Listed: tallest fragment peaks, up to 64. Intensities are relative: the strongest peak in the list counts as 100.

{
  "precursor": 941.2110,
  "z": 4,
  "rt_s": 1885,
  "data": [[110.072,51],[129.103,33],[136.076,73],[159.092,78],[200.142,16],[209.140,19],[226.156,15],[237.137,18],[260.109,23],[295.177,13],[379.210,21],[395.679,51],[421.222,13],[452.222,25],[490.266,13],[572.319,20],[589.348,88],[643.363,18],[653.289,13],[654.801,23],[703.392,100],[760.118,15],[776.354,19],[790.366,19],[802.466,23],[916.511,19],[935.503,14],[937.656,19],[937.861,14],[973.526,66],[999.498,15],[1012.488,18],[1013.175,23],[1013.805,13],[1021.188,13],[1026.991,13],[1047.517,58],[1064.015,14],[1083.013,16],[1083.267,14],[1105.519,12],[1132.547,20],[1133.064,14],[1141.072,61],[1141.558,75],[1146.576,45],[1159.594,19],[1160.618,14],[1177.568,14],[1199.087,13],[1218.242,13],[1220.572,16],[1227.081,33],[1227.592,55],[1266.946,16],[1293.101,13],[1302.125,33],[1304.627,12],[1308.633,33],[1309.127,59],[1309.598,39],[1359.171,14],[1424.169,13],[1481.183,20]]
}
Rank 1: AKIMQASTSEVYGDPSVHPQPESYWGNVNPIGFR
Est. probability: 99%
Other contenders: none
Molecular formula: C168H249N45O52S
Bond coverage: 17 of 33
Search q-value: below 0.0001
Protein match: UDP-glucuronate decarboxylase (C3Y92_03565, A0A4P6HMN3)
Protein positions: 111-144
Measured neutral mass: 3760.815 Da
Order not shown by the fragments: A1-K2, I3-Q5, S7-E10, G13-D14, P15-V17, H18-Q20, P21-S23, P30-I31, G32-R34
What each peak is: {"immonium H": 110.072, "immonium Y": 136.076, "immonium W": 159.092, "b2": 200.142, "internal-VH-CO": 209.140, "internal-VH": 237.137, "internal-MQ": 260.109, "y5^2": 295.177, "y3": 379.210, "internal-PSVH": 421.222, "b5": 572.319, "y5": 589.348, "b6": 643.363, "y6": 703.392, "y7": 802.466, "y8": 916.511, "y9": 973.526, "y17^2": 999.498, "b10": 1047.517, "b20^2": 1064.015, "y20-NH3^2": 1132.547, "y20^2": 1141.072, "b11": 1146.576, "y10": 1159.594, "b23^2": 1220.572, "y22^2": 1227.081, "y22^2+i": 1227.592, "b24-H2O^2": 1293.101, "b24^2": 1302.125, "y23^2": 1308.633, "y23^2+i": 1309.127}

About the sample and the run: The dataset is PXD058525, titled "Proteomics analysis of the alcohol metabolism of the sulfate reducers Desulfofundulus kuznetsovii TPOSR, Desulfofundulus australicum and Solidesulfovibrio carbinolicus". Recorded for this sample: material: cells; genotype: wild type; treatment: electron donor: ethanol; dose: 20 mM; medium: sulfate basal medium with cobalt and vitamin B12; time: mid-exponential phase. Protease for the digest: trypsin. Acquisition: HCD on Orbitrap Exploris 480.